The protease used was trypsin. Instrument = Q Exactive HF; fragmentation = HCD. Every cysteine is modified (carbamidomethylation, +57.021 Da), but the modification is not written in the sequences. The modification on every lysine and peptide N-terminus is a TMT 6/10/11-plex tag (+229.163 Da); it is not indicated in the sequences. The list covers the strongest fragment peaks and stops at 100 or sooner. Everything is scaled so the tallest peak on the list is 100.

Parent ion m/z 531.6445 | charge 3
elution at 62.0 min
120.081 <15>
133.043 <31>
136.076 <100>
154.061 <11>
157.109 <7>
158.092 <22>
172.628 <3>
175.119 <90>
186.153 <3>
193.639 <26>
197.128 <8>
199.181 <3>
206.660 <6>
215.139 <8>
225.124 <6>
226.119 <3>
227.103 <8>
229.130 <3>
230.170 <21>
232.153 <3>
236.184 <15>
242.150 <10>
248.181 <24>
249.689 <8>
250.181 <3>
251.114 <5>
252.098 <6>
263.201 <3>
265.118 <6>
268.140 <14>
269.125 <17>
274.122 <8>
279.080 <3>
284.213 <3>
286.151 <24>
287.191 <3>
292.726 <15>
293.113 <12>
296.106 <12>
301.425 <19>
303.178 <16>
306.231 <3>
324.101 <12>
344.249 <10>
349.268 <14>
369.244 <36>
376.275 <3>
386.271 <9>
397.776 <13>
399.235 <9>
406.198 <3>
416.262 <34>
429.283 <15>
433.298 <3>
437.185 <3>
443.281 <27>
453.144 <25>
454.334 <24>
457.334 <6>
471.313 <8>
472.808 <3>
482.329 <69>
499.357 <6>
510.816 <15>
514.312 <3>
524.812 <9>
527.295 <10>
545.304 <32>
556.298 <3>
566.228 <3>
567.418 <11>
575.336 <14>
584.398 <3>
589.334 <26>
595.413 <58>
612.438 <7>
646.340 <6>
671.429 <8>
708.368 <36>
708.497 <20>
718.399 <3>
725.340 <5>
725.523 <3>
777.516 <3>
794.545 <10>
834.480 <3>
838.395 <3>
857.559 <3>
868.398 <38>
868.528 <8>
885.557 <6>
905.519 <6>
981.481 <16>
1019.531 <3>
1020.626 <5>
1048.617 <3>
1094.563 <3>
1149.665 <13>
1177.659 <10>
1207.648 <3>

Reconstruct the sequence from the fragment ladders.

The uncharged mass of the precursor at m/z 531.6445 (3+) is 1591.912 Da.

For the y series, read from the C-terminus and start from water plus a proton (19.018):
y1 175.119: +156.101 = R
y2 303.178: +128.059 = Q
y3 416.262: +113.084 = L/I
y4 545.304: +129.042 = E
y5 708.368: +163.064 = Y
y6 868.398: +160.030 = C(+57.02)
y7 981.481: +113.083 = L/I
y8 1094.563: +113.082 = L/I
y9 1207.648: +113.085 = L/I
From: last y ion; to: whole peptide (MH+); difference: 385.27 = R with the terminal +229.16

The b series is read from the N-terminus and starts from a proton (1.007):
b1 386.271: +385.264 = R with the terminal +229.16
b2 499.357: +113.086 = L/I
b3 612.438: +113.081 = L/I
b4 725.523: +113.085 = L/I
b5 885.557: +160.034 = C(+57.02)
b6 1048.617: +163.060 = Y
b7 1177.659: +129.042 = E
(MH+ - H2O) less the final b ion: 397.25 = a gap that this step does not resolve

The peptide comes out as RLILCYEIQR, calculated mass 1591.907 Da. The steps do not tell L from I, so the letters chosen there are not shown by the ladders.

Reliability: 0.99
Assignments: Y immonium 136.076; y1 175.119; b2-NH3 482.329; b3-NH3 595.413; y6 868.398; y5 708.368; y3 416.262; y4 545.304; C(cam) immonium 133.043; b5^2 443.281; b7^2 589.334; b1^2 193.639; internal CYE 453.144; y2-NH3 286.151; y1-NH3 158.092; intact tag 230.170; b4-NH3 708.497; y7 981.481; y2 303.178; a7 1149.665; internal YE 293.113; internal CY 324.101; internal CY-CO 296.106; b7 1177.659; internal IQ 242.150; y4-H2O 527.295; b6^2 524.812; b1 386.271; y3-NH3 399.235; b5-NH3 868.528; internal LC 274.122; y1-H2O 157.109; b3 612.438; b2 499.357; internal YE-CO 265.118; b5 885.557; a6 1020.626; b2^2 250.181; b4 725.523; y8 1094.563; internal LCYE 566.228; y9 1207.648; internal LCY 437.185; internal YEI 406.198; b6 1048.617; a5 857.559